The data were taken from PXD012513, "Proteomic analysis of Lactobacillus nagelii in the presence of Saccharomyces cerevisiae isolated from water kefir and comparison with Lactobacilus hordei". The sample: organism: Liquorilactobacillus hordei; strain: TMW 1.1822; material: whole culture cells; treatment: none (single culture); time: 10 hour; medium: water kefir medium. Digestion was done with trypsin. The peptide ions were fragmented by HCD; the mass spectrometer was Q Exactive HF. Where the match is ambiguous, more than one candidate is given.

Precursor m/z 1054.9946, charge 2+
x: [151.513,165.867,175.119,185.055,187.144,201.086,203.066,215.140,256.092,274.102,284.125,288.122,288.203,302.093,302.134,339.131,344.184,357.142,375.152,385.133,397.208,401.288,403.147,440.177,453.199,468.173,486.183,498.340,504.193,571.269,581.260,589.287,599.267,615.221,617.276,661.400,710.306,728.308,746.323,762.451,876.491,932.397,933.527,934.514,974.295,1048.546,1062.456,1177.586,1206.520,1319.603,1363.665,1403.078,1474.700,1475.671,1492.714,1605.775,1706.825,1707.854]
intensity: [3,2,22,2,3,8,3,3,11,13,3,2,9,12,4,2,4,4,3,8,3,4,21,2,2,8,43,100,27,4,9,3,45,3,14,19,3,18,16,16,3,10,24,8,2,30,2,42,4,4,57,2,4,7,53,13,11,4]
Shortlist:
#1 N[Deamidated]SAETIEWEDGNTYPLIR	99%
Modifications: deamidation on N1; Molecular formula: C92H137N23O34; Calculated mass: 2107.9698 Da; Precursor error: +2.3 ppm; Matched intensity: 89%; Bond coverage: 16 of 17; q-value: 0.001; Source protein: Large ribosomal subunit protein bL31B (rpmE2, A0A3Q8CBD1); Species: Liquorilactobacillus hordei; Order not shown by the fragments: N1-S2
Identified fragments:
175.119,y1
185.055,b2-18
187.144,internal-TI-28
201.086,internal-AE
203.066,b2
215.140,internal-TI
256.092,b3-18
274.102,b3
284.125,internal-AET-18
288.203,y2
302.134,internal-AET
344.184,internal-ETI
375.152,a4
385.133,b4-18
401.288,y3
403.147,b4
486.183,b5-18
498.340,y4
504.193,b5
589.287,y10^2
599.267,b6-18
617.276,b6
661.400,y5
728.308,b7-18
746.323,b7
762.451,y6
876.491,y7
932.397,b8
933.527,y8
1048.546,y9
1177.586,y10
1363.665,y11
1474.700,y12-18
1475.671,y12-17
1492.714,y12
1605.775,y13
1706.825,y14